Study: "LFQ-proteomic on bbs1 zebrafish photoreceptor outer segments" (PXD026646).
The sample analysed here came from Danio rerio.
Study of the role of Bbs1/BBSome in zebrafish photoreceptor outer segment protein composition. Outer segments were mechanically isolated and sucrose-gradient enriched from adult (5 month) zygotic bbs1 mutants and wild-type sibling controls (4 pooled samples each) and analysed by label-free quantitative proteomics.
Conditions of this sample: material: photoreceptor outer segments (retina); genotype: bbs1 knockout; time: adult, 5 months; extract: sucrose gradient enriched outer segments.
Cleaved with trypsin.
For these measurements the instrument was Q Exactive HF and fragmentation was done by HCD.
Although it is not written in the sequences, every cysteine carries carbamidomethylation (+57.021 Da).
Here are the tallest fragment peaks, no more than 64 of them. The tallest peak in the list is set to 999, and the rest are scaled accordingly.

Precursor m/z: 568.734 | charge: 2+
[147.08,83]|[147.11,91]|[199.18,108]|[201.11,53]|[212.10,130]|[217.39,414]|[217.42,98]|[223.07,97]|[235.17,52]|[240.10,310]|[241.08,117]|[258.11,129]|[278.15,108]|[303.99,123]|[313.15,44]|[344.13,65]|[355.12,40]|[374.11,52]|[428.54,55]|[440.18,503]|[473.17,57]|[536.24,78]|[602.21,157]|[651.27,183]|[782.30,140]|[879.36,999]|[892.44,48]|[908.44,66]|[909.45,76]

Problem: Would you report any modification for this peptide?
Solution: No.

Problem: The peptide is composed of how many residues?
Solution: The peptide has 9 residues.

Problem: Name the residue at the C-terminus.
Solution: K, lysine.

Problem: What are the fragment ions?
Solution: [(147.11, "y1 +K"), (278.15, "y2 +M"), (536.24, "y4 +EE"), (651.27, "y5 +D"), (782.30, "y6 +M"), (879.36, "y7 +P"), (440.18, "y7++"), (258.11, "b2 +EQ"), (240.10, "b2-H2O"), (241.08, "b2-NH3"), (344.13, "int. PMD"), (473.17, "int. PMDE"), (602.21, "int. PMDEE")]

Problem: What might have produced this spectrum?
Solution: EQPMDEEMK 99%